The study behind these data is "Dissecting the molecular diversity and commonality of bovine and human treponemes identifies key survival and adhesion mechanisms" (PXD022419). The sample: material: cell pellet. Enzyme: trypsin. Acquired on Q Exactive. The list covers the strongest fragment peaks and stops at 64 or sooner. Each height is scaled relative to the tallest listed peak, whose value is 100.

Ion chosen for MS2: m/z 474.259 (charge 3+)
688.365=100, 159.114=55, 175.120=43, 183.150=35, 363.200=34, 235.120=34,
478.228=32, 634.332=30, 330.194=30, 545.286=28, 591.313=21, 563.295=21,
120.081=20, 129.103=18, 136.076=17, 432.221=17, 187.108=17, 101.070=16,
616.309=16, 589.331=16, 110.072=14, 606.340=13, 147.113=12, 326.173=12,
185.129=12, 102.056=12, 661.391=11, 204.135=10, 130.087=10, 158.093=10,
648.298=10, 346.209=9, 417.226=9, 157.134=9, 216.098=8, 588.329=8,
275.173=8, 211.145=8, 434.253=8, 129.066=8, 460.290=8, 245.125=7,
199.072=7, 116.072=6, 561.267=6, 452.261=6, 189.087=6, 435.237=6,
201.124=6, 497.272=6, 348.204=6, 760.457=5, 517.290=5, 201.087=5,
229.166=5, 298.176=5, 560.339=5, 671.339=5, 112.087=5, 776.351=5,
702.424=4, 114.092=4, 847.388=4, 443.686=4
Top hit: HPLSQAVPIDTSR (0.99)
Theoretical neutral mass: 1419.7470 Da
Explained intensity: 59%
Bond coverage: 10 of 12
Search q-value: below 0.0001
Protein: Uncharacterized protein (HMPREF9195_01376, A0AA87NRL0)
Residues: 79-91
Neutral mass: 1419.755 Da
Order not shown by the fragments: H1-P2, T11-S12
Marked peaks: 101.070 is Q immonium | 110.072 is H immonium | 112.087 is R-NH3 immonium | 158.093 is y1-NH3 | 175.120 is y1 | 183.150 is internal PL-CO | 189.087 is internal TS | 201.124 is internal LS | 211.145 is internal PL | 216.098 is internal SQ | 235.120 is b2 | 245.125 is y2-NH3 | 298.176 is internal PLS | 326.173 is internal PID | 330.194 is b3-H2O | 348.204 is b3 | 363.200 is y3 | 417.226 is b4-H2O | 435.237 is b4 | 478.228 is y4 | 497.272 is internal PLSQA | 545.286 is b5-H2O | 563.295 is b5 | 591.313 is y5 | 606.340 is a6 | 634.332 is b6 | 671.339 is y6-NH3 | 688.365 is y6
Apparently also in the isolation window: SVVTTIAAGK, 2+, precursor 473.78. Ions: 147.113 is y1 | 187.108 is b2 | 204.135 is y2 | 275.173 is y3 | 346.209 is y4 | 560.339 is y6 | 661.391 is y7 | 760.457 is y8